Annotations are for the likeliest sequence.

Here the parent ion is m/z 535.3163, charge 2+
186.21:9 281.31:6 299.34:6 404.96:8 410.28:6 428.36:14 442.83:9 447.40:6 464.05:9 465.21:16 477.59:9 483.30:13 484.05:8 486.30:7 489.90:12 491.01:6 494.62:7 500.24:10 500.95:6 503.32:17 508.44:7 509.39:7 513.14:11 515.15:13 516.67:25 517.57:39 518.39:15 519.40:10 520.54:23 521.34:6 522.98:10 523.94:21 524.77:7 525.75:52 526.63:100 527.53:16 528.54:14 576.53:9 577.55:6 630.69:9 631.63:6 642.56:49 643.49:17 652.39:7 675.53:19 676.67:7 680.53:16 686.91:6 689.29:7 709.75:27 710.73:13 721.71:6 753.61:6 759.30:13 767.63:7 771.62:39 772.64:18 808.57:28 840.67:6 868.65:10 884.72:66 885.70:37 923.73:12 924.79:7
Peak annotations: y6 642.56, y7 771.62, y8 884.72, y8 2+ 442.83, b2 186.21, b3 299.34, b4 428.36, b7 767.63, b9 923.73, y7-H2O 753.61, b3-H2O 281.31, b5-NH3 508.44, parent-H2O 2+ 526.63, y6 isotope 643.49, y7 isotope 772.64, y8 isotope 885.70, b9 isotope 924.79
Proposed peptides:
1. GKLEPLEGVK (confidence 99%)
PTMs: none; Chemical formula: C48H84N12O15; Bond coverage: 5 of 9; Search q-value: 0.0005

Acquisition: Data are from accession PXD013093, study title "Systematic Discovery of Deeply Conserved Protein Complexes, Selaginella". Organism(s): Selaginella moellendorffii. Sample details: run type: fraction series; material: green tissue; extract: native protein extract, size exclusion chromatography; fraction: SEC fraction 23. Cleavage enzyme: trypsin. Acquired on Orbitrap Fusion Lumos. Fragments were measured at unit resolution, so match them within 0.5 m/z.